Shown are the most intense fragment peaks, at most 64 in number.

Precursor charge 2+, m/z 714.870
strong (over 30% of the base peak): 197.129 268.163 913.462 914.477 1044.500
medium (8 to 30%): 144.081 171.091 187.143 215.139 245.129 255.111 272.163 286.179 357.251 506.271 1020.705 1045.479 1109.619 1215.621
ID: ITAVMPFYPYAR - 90%
Calculated mass: 1427.7271 Da; Explained intensity: 64%; Bond coverage: 5 of 11; Taxon: Mycobacterium tuberculosis; Measured neutral mass: 1427.725 Da; Order not fixed by the main ion series: I1-T2, P6-Y8, P9-R12
Peaks accounted for:
506.27 → y4
913.46 → y7
1044.50 → y8
215.14 → b2
286.18 → b3
197.13 → b2-H2O
268.16 → b3-H2O
187.14 → a2
245.13 → int PF
272.16 → int TAV

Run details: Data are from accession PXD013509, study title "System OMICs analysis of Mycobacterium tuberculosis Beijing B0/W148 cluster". The sample was sourced from Mycobacterium tuberculosis. The protease used was trypsin. What were the spectra measured on? Q Exactive.